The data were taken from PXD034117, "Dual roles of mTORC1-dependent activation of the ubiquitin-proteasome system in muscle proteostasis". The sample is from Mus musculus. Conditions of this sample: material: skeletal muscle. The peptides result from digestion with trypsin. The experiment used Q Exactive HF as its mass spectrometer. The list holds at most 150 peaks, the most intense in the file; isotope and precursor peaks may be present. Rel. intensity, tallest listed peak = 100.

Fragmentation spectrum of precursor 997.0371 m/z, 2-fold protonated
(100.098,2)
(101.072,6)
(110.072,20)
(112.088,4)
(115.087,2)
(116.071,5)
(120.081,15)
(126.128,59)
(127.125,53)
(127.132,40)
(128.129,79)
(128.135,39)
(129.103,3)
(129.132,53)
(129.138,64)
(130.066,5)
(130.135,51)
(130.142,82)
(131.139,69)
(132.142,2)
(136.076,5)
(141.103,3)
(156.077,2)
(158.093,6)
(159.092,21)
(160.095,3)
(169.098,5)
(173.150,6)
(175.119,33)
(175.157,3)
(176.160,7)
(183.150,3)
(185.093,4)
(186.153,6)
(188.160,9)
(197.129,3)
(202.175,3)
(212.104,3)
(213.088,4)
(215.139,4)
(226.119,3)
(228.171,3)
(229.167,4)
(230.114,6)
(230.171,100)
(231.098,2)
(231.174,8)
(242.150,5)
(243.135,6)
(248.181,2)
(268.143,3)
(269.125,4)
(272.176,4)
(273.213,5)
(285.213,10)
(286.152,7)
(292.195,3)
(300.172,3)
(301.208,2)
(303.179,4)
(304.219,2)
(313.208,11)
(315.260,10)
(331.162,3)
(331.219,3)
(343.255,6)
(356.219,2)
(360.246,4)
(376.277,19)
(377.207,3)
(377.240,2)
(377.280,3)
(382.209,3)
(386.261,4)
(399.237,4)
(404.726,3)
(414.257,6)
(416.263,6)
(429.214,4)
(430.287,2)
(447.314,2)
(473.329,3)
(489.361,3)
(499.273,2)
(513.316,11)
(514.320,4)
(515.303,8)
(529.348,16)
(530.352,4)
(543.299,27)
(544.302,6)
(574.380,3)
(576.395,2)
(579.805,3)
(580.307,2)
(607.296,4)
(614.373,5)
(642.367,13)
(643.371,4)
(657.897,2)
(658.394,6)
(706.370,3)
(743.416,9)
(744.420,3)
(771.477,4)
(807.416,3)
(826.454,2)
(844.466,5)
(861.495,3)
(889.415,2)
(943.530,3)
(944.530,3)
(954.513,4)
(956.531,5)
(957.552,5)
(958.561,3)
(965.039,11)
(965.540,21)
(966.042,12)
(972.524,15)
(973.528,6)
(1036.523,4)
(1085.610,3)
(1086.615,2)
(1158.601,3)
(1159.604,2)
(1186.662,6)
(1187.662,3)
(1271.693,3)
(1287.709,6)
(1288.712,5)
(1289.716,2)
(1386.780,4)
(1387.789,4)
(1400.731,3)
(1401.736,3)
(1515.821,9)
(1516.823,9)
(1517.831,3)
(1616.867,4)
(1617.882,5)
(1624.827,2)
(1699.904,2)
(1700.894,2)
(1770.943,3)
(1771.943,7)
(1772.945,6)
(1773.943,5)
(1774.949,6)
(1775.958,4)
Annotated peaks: 175.119 [y1] | 303.179 [y2] | 416.263 [y3] | 529.348 [y4] | 658.394 [y5] | 771.477 [y6] | 957.552 [y7] | 1085.610 [y8] | 1186.662 [y9] | 1287.709 [y10] | 1386.780 [y11] | 1515.821 [y12] | 1616.867 [y13] | 377.207 [b1] | 607.296 [b3] | 706.370 [b4] | 807.416 [b5] | 1036.523 [b7] | 158.093 [y1-NH3] | 286.152 [y2-NH3] | 399.237 [y3-NH3] | 414.257 [b2-CH4SO] | 543.299 [b3-CH4SO] | 642.367 [b4-CH4SO] | 743.416 [b5-CH4SO] | 844.466 [b6-CH4SO] | 972.524 [b7-CH4SO] | 1158.601 [b8-CH4SO] | 1271.693 [b9-CH4SO] | 1400.731 [b10-CH4SO] | 965.039 [parent-CH4SO++] | 331.162 [TTQ internal] | 356.219 [LEI internal] | 429.214 [WLE internal] | 101.072 [Q immonium] | 112.088 [R-NH3 immonium] | 159.092 [W immonium] | 230.171 [intact tag] | 126.128 [tag reporter] | 127.125 [tag reporter] | 127.132 [tag reporter] | 128.129 [tag reporter] | 128.135 [tag reporter] | 129.132 [tag reporter] | 129.138 [tag reporter] | 130.135 [tag reporter] | 130.142 [tag reporter] | 131.139 [tag reporter] | 132.142 [tag reporter isotope] | 160.095 [W immonium isotope] | 231.174 [intact tag isotope] | 530.352 [y4 isotope] | 544.302 [b3-CH4SO isotope] | 643.371 [b4-CH4SO isotope] | 744.420 [b5-CH4SO isotope] | 958.561 [y7 isotope] | 965.540 [parent-CH4SO++ isotope] | 966.042 [parent-CH4SO++ 2nd isotope] | 973.528 [b7-CH4SO isotope] | 1086.615 [y8 isotope] | 1159.604 [b8-CH4SO isotope] | 1187.662 [y9 isotope] | 1288.712 [y10 isotope] | 1289.716 [y10 2nd isotope] | 1387.789 [y11 isotope] | 1401.736 [b10-CH4SO isotope] | 1516.823 [y12 isotope] | 1517.831 [y12 2nd isotope] | 1617.882 [y13 isotope]
Rank 1: [TMT6plex]-M[Oxidation]TEVTTQWLEILQR
Estimated confidence: 0.99
Chemical formula: C85[13C]4H146N21[15N]O27S; Monoisotopic mass: 1992.0553 Da; Precursor mass error: +2.2 ppm; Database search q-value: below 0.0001; From protein: Protein unc-45 homolog B (Unc45b, Q8CGY6); Protein positions: 842-855; Order not fixed by the main ion series: none